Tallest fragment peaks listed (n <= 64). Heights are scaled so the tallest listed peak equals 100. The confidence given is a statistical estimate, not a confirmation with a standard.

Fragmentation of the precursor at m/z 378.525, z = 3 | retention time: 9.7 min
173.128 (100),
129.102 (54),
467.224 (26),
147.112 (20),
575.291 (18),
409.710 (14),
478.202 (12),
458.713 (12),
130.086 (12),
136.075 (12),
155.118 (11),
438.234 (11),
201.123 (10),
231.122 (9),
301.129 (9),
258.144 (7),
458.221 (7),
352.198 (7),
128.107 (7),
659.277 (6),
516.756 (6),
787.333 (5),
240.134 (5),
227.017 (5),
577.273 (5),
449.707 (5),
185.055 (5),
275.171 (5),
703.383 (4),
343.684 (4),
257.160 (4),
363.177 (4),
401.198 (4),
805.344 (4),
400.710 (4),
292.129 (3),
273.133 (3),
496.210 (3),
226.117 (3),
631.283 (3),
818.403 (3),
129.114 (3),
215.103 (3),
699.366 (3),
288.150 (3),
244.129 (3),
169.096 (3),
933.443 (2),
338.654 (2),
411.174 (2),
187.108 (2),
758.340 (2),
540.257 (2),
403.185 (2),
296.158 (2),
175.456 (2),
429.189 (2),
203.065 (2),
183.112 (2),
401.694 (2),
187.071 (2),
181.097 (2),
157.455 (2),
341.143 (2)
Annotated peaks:
147.112,y1 +K
275.171,y2 +Q
438.234,y3 +Y
575.291,y4 +H
288.150,y4^2
703.383,y5 +K
352.198,y5^2
818.403,y6 +D
409.710,y6^2
933.443,y7 +D
467.224,y7^2
516.756,y8^2 +V
201.123,b2 +TV
129.102,y1-H2O
130.086,y1-NH3
257.160,y2-H2O
258.144,y2-NH3
343.684,y5-NH3^2
400.710,y6-H2O^2
401.198,y6-NH3^2
458.221,y7-H2O^2
458.713,y7-NH3^2
183.112,b2-H2O
173.128,a2
187.108,int(VD-CO)
215.103,int(VD)
244.129,int(DK)
273.133,int(HY-CO)
292.129,int(YQ)
301.129,int(HY)
429.189,int(HYQ)
496.210,int(DDKH)
136.075,imm. Y
Ranking:
#1 TVDDKHYQK - 99%
Modifications: none
Calculated monoisotopic mass: 1132.5513 Da
Cleavages seen: 8 of 8
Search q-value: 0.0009
Species: Bos taurus
Observed mass: 1132.553 Da
Peptide ends: one end was not made by the enzyme
Order not shown by the fragments: none

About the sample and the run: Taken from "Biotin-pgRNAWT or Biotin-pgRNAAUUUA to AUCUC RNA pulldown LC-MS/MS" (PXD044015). This sample is of Homo sapiens origin. The study looked for host proteins that bind hepatitis B virus pregenomic RNA (pgRNA) and control its nuclear export. Sample details: material: cell lysate; extract: RNA pulldown eluate (biotinylated pgRNA bait). Enzyme: trypsin. The spectra come from Orbitrap Exploris 480, and fragmentation was by HCD.